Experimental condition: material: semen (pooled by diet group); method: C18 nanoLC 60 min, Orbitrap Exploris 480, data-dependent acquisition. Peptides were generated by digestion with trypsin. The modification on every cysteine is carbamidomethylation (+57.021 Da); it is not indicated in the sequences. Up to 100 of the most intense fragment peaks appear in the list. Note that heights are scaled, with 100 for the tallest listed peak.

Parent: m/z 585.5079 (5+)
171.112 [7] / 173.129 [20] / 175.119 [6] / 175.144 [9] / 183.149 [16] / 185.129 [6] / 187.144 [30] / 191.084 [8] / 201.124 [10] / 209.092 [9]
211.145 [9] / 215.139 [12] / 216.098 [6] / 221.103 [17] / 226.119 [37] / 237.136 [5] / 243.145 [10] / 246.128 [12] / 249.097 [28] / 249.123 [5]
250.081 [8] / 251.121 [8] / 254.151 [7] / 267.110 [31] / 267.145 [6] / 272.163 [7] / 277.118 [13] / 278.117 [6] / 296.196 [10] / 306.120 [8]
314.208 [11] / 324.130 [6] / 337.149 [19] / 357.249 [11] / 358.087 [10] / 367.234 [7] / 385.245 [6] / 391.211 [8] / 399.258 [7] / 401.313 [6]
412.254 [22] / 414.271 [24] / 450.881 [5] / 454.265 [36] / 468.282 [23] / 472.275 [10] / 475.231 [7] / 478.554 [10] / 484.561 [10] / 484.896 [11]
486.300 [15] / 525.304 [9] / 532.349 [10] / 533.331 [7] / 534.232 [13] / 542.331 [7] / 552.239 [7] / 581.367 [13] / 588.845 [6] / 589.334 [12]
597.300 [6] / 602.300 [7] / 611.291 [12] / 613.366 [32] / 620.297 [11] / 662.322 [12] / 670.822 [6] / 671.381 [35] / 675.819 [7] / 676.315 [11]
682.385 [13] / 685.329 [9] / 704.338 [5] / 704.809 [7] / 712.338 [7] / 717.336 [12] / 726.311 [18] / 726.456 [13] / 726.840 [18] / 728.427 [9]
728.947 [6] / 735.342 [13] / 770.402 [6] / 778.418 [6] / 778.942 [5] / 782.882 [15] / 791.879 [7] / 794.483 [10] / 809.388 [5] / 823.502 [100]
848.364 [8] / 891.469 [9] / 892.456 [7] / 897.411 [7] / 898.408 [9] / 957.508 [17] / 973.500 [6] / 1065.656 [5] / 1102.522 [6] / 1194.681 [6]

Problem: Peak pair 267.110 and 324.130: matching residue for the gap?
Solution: That is a gap of 57.020, so it matches glycine (G) (residue mass 57.021).

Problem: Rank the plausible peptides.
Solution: EHGLDKFFQHETLFENKPLAQGPLK
Estimated probability: 0.99

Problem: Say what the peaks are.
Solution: 357.249 [y3 +PLK]; 414.271 [y4 +G]; 542.331 [y5 +Q]; 613.366 [y6 +A]; 726.456 [y7 +L]; 823.502 [y8 +P]; 412.254 [y8^2+]; 1065.656 [y10 +NK]; 533.331 [y10^2+]; 1194.681 [y11 +E]; 671.381 [y12^2+ +F]; 267.110 [b2 +EH]; 324.130 [b3 +G]; 552.239 [b5 +LD]; 1102.522 [b9]; 620.297 [b10^2+ +H]; 735.342 [b12^2+ +ET]; 791.879 [b13^2+ +L]; 525.304 [y5-17]; 588.845 [y11-18^2+]; 589.334 [y11-17^2+]; 249.097 [b2-18]; 306.120 [b3-18]; 534.232 [b5-18]; 662.322 [b6-18]; 809.388 [b7-18]; 611.291 [b10-18^2+]; 675.819 [b11-18^2+]; 676.315 [b11-17^2+]; 726.840 [b12-17^2+]; 782.882 [b13-18^2+]; 171.112 [internal GL]; 183.149 [internal PL-28]; 185.129 [internal LA]; 187.144 [internal TL-28]; 211.145 [internal PL]; 215.139 [internal TL]; 243.145 [internal NK]; 249.123 [internal FE-28]; 277.118 [internal FE]

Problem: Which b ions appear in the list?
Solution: b2, b3, b5, b9, b10, b12 and b13.

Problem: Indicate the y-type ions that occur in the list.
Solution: y3, y4, y5, y6, y7, y8, y10, y11 and y12.